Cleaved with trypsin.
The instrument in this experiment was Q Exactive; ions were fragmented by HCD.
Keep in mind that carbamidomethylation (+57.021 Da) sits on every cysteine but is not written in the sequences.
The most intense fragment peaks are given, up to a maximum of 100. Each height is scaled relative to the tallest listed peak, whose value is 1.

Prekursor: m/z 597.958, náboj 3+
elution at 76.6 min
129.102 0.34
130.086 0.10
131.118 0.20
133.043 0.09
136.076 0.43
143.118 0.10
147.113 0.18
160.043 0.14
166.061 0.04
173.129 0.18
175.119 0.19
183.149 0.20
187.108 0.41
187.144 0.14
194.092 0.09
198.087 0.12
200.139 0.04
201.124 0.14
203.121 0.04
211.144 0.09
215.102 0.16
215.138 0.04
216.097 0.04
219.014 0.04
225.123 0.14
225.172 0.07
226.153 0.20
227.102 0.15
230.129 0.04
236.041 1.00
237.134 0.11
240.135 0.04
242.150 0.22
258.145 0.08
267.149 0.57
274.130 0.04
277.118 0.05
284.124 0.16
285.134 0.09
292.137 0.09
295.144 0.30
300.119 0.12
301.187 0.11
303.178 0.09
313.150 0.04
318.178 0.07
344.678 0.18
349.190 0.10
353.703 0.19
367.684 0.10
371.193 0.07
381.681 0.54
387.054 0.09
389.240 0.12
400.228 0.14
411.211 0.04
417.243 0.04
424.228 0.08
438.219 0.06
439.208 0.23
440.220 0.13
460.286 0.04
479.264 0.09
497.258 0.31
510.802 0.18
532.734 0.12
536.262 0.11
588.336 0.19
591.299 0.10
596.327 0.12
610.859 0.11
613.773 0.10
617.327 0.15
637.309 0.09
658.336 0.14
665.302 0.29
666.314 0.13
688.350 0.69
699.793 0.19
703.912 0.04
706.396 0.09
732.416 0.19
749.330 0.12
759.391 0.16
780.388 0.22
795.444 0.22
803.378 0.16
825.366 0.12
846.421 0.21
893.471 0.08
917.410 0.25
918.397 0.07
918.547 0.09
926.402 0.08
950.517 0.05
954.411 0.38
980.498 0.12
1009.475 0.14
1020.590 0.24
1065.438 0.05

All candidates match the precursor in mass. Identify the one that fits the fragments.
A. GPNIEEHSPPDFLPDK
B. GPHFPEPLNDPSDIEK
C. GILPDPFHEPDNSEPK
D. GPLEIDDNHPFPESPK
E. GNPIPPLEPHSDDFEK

B, namely GPHFPEPLNDPSDIEK.

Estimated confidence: 99%
Labelled peaks: {"147.113": "y1", "389.240": "y3", "591.299": "y5", "688.350": "y6", "344.678": "y6^2", "803.378": "y7", "917.410": "y8", "292.137": "b3", "439.208": "b4", "536.262": "b5", "665.302": "b6", "381.681": "b7^2", "438.219": "b8^2", "129.102": "y1-H2O", "130.086": "y1-NH3", "258.145": "y2-H2O", "274.130": "b3-H2O", "411.211": "a4", "637.309": "a6", "300.119": "DPS internal"}